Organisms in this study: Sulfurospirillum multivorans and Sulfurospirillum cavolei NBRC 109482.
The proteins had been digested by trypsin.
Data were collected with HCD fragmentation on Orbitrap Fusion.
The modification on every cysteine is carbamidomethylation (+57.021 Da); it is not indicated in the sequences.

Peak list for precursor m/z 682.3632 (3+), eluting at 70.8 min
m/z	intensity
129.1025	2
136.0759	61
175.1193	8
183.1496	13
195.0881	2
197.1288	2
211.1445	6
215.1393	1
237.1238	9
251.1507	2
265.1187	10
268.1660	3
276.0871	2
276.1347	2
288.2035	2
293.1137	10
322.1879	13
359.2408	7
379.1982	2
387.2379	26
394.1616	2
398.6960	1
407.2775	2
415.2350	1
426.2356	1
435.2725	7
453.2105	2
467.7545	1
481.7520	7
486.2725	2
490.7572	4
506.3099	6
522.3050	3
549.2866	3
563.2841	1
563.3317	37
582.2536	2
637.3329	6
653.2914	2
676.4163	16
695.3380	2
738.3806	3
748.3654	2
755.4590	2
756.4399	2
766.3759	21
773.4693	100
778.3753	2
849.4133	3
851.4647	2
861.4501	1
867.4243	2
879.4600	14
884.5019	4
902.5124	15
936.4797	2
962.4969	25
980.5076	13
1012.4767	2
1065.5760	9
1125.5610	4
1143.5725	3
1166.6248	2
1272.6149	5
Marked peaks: 175.1193 y1 +R | 288.2035 y2 +I | 359.2408 y3 +A | 506.3099 y4 +F | 563.3317 y5 +G | 676.4163 y6 +L | 773.4693 y7 +P | 387.2379 y7^2 | 902.5124 y8 +E | 1065.5760 y9 +Y | 1166.6248 y10 +T | 322.1879 b3 +LAH | 435.2725 b4 +L | 522.3050 b5 +S | 637.3329 b6 +D | 766.3759 b7 +E | 879.4600 b8 +L | 980.5076 b9 +T | 490.7572 b9^2 | 1143.5725 b10 +Y | 1272.6149 b11 +E | 756.4399 y7-NH3 | 884.5019 y8-H2O | 748.3654 b7-H2O | 861.4501 b8-H2O | 962.4969 b9-H2O | 481.7520 b9-H2O^2 | 1125.5610 b10-H2O | 563.2841 b10-H2O^2 | 407.2775 a4 | 738.3806 a7 | 851.4647 a8 | 183.1496 int PL-CO | 197.1288 int LT-H2O | 211.1445 int PL | 215.1393 int LT | 237.1238 int TY-CO | 251.1507 int HL | 265.1187 int TY | 268.1660 int PLG | 276.1347 int GFA | 293.1137 int YE | 394.1616 int TYE | 415.2350 int PLGF | 453.2105 int HLSD | 486.2725 int PLGFA | 136.0759 imm Y
Candidate: LAHLSDELTYEPLGFAIR, almost certain
PTMs: none; Calculated mass: 2044.0629 Da; Precursor error: +2.4 ppm; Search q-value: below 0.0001; Protein match: Glutamine-binding periplasmic protein (SMUL_0182, A0AA86AJM3); Measured neutral mass: 2044.068 Da; Residues whose order the peaks leave open: L1-H3